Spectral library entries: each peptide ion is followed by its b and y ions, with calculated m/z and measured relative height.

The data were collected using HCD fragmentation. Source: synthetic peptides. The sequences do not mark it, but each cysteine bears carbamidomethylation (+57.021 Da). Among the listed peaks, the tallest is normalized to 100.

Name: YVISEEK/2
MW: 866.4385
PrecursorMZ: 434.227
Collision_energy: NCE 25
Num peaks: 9
147.113 1 y1
263.139 25 b2
276.155 6 y2
303.161 1 y5 2+
376.223 1 b3
405.198 2 y3
492.230 18 y4
605.314 100 y5
704.383 15 y6

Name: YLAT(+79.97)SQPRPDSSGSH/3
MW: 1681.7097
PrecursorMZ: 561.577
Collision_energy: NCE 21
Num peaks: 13
156.077 2 y1
277.155 27 b2
348.192 3 b3
421.691 2 y8 2+
470.218 17 y9 2+
499.229 2 b8 2+
534.247 6 y10 2+
577.763 16 y11 2+
668.270 8 y12 2+
686.274 2 y7
703.788 100 y13 2+
744.296 3 b6
760.331 11 y14 2+

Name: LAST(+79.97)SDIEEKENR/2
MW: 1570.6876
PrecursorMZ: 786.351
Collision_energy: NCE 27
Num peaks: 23
175.119 17 y1
185.128 51 b2
272.160 19 b3
289.162 67 y2
418.204 34 y3
453.174 20 b4
546.299 52 y4
560.267 29 y9 2+
650.774 15 y10 2+
655.233 53 b6
675.342 61 y5
694.290 81 y11 2+
729.809 71 y12 2+
768.318 21 b7
804.385 100 y6
897.360 14 b8
917.469 77 y7
1026.403 13 b9
1032.496 61 y8
1119.528 89 y9
1154.498 8 b10
1283.540 14 b11
1387.574 10 y11

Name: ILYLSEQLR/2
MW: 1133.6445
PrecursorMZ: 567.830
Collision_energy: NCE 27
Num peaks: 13
175.119 3 y1
227.175 40 b2
288.203 1 y2
390.239 20 b3
416.262 4 y3
454.745 9 y7 2+
503.323 2 b4
511.287 2 y8 2+
545.304 7 y4
632.336 55 y5
745.420 38 y6
908.484 100 y7
1021.568 13 y8

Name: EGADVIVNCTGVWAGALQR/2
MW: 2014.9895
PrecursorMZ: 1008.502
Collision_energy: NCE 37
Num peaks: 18
175.119 42 y1
187.071 18 b2
258.108 9 b3
303.178 11 y2
373.135 41 b4
416.262 13 y3
472.204 37 b5
544.320 26 y5
585.288 15 b6
615.357 31 y6
801.437 47 y7
900.505 17 y8
957.526 37 y9
1058.574 34 y10
1218.605 31 y11
1332.648 100 y12
1431.716 79 y13
1544.800 48 y14

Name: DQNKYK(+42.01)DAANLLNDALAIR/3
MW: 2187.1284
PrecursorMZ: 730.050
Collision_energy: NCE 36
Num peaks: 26
175.119 24 y1
244.093 19 b2
288.203 7 y2
358.136 5 b3
359.240 15 y3
410.203 2 b6 2+
467.717 13 b7 2+
472.324 14 y4
486.231 6 b4
503.235 10 b8 2+
538.754 2 b9 2+
543.361 50 y5
595.775 2 b10 2+
649.294 9 b5
652.318 12 b11 2+
658.388 24 y6
772.431 100 y7
819.400 13 b6
885.515 66 y8
934.427 15 b7
998.599 14 y9
1005.464 6 b8
1076.501 9 b9
1112.642 17 y10
1183.679 2 y11
1190.544 9 b10

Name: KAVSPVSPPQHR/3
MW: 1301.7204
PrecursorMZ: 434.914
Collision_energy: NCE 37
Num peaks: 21
156.593 1 y2 2+
175.119 31 y1
200.139 3 b2
242.150 2 b5 2+
269.148 17 y4 2+
299.208 7 b3
312.178 10 y2
317.675 20 y5 2+
335.200 1 b7 2+
361.191 2 y6 2+
386.240 44 b4
440.236 12 y3
459.251 1 y8 2+
483.293 19 b5
537.289 100 y4
582.361 11 b6
634.342 56 y5
669.393 6 b7
721.374 37 y6
820.442 4 y7
917.495 2 y8

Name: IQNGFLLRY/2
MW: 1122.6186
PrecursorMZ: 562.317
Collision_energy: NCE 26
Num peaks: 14
182.081 8 y1
242.150 41 b2
338.182 7 y2
356.193 6 b3
413.214 2 b4
451.266 8 y3
471.780 4 b8 2+
505.775 13 y8 2+
560.283 1 b5
564.350 12 y4
711.419 6 y5
768.440 19 y6
882.483 100 y7
1010.542 9 y8

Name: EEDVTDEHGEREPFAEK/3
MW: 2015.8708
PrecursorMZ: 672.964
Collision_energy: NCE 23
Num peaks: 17
147.113 9 y1
259.092 12 b2
276.155 1 y2
347.193 2 y3
374.119 7 b3
438.732 1 y7 2+
473.188 2 b4
531.764 6 y9 2+
591.314 3 y5
600.294 12 y10 2+
664.815 24 y11 2+
722.329 31 y12 2+
772.852 100 y13 2+
822.387 21 y14 2+
879.900 62 y15 2+
935.890 5 b16 2+
944.421 6 y16 2+

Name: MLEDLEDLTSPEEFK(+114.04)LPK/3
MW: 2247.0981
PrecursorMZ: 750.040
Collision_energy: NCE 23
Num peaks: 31
244.166 22 y2
245.132 53 b2
357.250 8 y3
373.732 1 y5 2+
374.174 12 b3
489.201 9 b4
551.301 54 y8 2+
594.817 21 y9 2+
599.388 5 y4
645.340 8 y10 2+
701.882 6 y11 2+
731.328 5 b6
746.456 7 y5
759.396 10 y12 2+
823.917 21 y13 2+
846.355 10 b7
875.499 6 y6
880.459 10 y14 2+
937.973 28 y15 2+
946.435 2 b15 2+
959.439 7 b8
1002.494 96 y16 2+
1002.977 100 b16 2+
1004.541 4 y7
1059.036 24 y17 2+
1060.487 6 b9
1101.594 35 y8
1147.519 2 b10
1188.626 15 y9
1289.674 7 y10
1517.785 1 y12

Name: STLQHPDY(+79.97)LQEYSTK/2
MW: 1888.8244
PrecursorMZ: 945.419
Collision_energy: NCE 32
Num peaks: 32
147.113 14 y1
189.087 8 b2
248.160 24 y2
302.171 6 b3
335.193 31 y3
430.230 13 b4
498.256 30 y4
511.703 2 b8 2+
567.289 53 b5
627.298 15 y5
632.274 7 b10 2+
662.279 13 y10 2+
664.341 2 b6
696.795 6 b11 2+
730.808 44 y11 2+
755.357 9 y6
779.368 7 b7
794.838 2 y12 2+
821.843 1 b13 2+
851.380 9 y13 2+
868.441 6 y7
901.904 2 y14 2+
1022.398 11 b8
1111.471 11 y8
1135.482 12 b9
1226.498 11 y9
1263.541 12 b10
1323.550 100 y10
1392.583 17 b11
1460.609 11 y11
1555.646 5 b12
1642.678 1 b13

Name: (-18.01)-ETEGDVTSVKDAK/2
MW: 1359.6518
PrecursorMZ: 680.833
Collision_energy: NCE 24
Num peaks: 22
147.113 12 y1
213.087 3 b2
218.150 100 y2
333.177 14 y3
342.130 7 b3
399.151 5 b4
424.248 15 y8 2+
461.272 18 y4
481.761 5 y9 2+
510.272 25 y10 2+
514.178 51 b5
560.340 8 y5
574.793 10 y11 2+
613.246 20 b6
647.372 26 y6
714.294 16 b7
748.420 59 y7
847.488 27 y8
962.515 5 y9
1019.537 9 y10
1143.516 84 b11
1214.554 10 b12